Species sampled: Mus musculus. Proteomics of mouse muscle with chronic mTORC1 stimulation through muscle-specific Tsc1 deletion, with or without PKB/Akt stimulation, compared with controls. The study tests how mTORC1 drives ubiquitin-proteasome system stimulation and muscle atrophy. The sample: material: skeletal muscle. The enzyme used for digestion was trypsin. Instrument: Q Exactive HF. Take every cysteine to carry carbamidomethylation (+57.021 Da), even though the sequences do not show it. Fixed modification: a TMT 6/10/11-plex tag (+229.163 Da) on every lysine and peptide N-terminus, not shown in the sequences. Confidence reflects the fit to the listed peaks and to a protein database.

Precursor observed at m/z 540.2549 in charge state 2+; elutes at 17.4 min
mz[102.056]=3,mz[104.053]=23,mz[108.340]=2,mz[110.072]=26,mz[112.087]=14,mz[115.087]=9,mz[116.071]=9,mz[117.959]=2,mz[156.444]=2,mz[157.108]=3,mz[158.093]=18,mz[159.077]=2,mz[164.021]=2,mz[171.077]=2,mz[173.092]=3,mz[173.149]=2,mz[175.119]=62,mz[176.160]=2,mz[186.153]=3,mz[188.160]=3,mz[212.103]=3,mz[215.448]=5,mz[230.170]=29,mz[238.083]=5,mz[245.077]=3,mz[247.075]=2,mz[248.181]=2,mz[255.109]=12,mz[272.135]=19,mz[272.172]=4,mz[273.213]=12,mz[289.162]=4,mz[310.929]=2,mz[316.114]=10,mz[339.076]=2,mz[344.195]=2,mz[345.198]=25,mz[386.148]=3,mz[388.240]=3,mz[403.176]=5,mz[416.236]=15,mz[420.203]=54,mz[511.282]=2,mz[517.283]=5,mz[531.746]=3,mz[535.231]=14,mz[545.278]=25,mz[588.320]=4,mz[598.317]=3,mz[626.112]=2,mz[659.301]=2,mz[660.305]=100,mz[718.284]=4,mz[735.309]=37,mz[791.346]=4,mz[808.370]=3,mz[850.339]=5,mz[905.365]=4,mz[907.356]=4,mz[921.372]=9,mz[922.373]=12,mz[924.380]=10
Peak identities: 102.056 [E immonium] | 104.053 [M immonium] | 112.087 [R-NH3 immonium] | 157.108 [y1-H2O] | 158.093 [y1-NH3] | 175.119 [y1] | 230.170 [whole tag] | 245.077 [internal-ED] | 247.075 [internal-DM] | 272.135 [y2-NH3] | 289.162 [y2] | 316.114 [internal-AED] | 345.198 [b1] | 388.240 [a2] | 403.176 [y3-NH3] | 416.236 [b2] | 420.203 [y3] | 517.283 [a3] | 531.746 [p-NH3(2+)] | 535.231 [y4] | 545.278 [b3] | 660.305 [b4] | 718.284 [y6-NH3] | 735.309 [y6] | 791.346 [b5]
Rank 1: DAEDMNR (prob. 0.99)
Mods: only the fixed ones
Matched intensity: 73%
Cleavages seen: 6 of 6
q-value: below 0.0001
Observed mass: 1078.495 Da
Order taken from the database: none